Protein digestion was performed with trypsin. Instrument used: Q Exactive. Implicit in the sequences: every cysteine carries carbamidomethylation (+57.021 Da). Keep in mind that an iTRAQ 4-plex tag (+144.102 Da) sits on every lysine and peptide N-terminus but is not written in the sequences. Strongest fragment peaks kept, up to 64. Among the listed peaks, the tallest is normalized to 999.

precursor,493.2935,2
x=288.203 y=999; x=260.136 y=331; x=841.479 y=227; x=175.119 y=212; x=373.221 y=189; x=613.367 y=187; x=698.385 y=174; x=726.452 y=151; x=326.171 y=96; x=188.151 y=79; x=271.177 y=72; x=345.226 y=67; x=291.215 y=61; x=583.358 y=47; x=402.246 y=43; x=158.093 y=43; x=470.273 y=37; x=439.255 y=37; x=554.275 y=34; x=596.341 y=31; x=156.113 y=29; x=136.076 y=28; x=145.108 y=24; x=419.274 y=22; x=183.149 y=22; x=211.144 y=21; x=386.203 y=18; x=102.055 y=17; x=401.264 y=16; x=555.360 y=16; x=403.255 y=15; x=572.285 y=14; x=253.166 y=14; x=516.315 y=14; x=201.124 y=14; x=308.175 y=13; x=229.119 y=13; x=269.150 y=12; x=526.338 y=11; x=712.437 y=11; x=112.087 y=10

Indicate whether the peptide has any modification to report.
No.

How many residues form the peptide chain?
Peptide length = 7 residues.

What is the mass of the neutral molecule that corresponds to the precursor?
M = (m/z − 1.00728) × 2 = 984.572 Da.

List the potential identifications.
* DLPLDLR, probability 99%

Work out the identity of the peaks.
112.087: Imm-R-NH3, 145.108: tag ion, 158.093: y_1-NH3, 175.119: y_1, 183.149: LP-CO internal, 201.124: LD-CO internal, 211.144: LP internal, 229.119: LD internal, 260.136: b_1, 271.177: y_2-NH3, 288.203: y_2, 326.171: PLD internal, 345.226: a_2, 373.221: b_2, 386.203: y_3-NH3, 439.255: LPLD internal, 470.273: b_3, 516.315: y_4, 555.360: a_4, 583.358: b_4, 596.341: y_5-NH3, 613.367: y_5, 698.385: b_5, 726.452: y_6